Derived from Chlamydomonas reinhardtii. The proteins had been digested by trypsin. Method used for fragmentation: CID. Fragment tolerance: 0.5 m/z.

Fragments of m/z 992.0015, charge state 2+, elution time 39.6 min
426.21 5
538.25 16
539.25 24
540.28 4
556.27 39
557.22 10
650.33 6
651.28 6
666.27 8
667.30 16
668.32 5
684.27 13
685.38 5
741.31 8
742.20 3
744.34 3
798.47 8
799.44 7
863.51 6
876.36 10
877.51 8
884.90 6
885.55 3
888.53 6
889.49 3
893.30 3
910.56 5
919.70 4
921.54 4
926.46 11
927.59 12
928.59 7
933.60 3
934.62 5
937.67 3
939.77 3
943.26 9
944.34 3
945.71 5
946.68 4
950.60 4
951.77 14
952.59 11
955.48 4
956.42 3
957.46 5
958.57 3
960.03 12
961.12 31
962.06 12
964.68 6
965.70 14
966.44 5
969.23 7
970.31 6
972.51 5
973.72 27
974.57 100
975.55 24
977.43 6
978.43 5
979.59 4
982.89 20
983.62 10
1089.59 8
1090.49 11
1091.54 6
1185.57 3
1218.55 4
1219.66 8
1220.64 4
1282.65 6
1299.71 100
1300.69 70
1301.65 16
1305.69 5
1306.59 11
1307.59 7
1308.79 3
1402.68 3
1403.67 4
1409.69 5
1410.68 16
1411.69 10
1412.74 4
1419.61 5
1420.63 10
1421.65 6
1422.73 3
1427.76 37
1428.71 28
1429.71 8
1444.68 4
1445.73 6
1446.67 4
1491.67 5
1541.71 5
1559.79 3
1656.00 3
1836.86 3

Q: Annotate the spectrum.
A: 426.21 b(4)-NH3; 538.25 b(5)-H2O or y(5)-H2O; 539.25 b(5)-NH3; 540.28 b(5)-NH3+i; 556.27 y(5) or b(5); 666.27 b(6)-H2O; 667.30 b(6)-NH3; 668.32 b(6)-NH3+i; 684.27 b(6) or y(6); 741.31 y(7); 742.20 y(7)+i; 863.51 y(16)²⁺; 888.53 y(8); 889.49 y(8)+i; 972.51 y(9)-NH3; 977.43 b(9)-NH3; 982.89 precursor-H2O²⁺; 1185.57 y(11)-NH3; 1299.71 y(12); 1300.69 y(12)+i; 1410.68 b(13)-NH3 or y(13)-NH3; 1427.76 y(13); 1428.71 y(13)+i

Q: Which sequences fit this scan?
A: QEANLQPNVTFGQPPNTK (99%)